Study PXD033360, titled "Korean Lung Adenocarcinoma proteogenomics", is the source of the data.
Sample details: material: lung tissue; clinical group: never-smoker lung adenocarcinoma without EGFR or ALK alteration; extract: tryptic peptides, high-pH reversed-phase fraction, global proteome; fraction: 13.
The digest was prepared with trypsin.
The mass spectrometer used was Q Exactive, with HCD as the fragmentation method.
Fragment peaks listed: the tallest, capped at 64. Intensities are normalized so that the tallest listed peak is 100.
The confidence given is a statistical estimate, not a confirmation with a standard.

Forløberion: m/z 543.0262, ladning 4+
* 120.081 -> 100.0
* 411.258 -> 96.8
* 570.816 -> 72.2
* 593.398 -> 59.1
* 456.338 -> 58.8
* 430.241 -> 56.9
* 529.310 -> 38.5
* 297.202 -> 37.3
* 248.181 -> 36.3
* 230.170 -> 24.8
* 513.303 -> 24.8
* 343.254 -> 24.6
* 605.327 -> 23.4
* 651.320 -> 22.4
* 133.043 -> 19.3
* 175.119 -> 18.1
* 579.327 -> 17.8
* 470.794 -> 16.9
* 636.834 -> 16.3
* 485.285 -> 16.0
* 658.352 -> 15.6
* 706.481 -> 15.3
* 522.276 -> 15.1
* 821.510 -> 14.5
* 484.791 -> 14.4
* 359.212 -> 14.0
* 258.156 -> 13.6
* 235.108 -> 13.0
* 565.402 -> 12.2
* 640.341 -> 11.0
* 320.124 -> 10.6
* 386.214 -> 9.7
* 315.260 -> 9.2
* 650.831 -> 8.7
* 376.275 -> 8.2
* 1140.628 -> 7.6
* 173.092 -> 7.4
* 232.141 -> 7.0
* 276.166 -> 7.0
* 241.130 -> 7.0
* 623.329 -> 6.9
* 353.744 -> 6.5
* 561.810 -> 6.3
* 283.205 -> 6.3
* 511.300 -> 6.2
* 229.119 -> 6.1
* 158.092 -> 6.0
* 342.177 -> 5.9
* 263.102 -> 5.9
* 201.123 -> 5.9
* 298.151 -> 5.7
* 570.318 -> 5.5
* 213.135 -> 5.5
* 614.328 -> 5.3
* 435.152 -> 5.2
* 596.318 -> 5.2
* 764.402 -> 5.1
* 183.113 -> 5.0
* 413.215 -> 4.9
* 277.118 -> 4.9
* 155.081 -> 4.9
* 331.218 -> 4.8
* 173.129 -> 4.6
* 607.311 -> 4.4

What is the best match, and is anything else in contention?
[TMT6plex]-ILHIDFGDC[Carbamidomethyl]FEVAM[Oxidation]TR - high

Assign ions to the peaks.
175.119 y1, 276.166 y2, 343.254 b1, 456.338 b2, 593.398 b3, 297.202 b3++, 706.481 b4, 353.744 b4++, 821.510 b5, 411.258 b5++, 484.791 b6++, 513.303 b7++, 1140.628 b8, 570.816 b8++, 650.831 b9++, 158.092 y1-NH3, 258.156 y2-H2O, 430.241 y4-CH4SO, 529.310 y5-CH4SO, 658.352 y6-CH4SO, 561.810 b8-H2O++, 315.260 a1, 565.402 a3, 201.123 internal-ID-CO, 229.119 internal-ID, 235.108 internal-DF-CO, 263.102 internal-DF, 277.118 internal-FE, 320.124 internal-DFG, 435.152 internal-DFGD, 120.081 imm. F, 133.043 imm. C(cam), 230.170 tag ion

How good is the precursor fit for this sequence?
Computed m/z 543.0222, giving +7.3 ppm error.

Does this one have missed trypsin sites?
The peptide contains none.

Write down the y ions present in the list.
y1 and y2.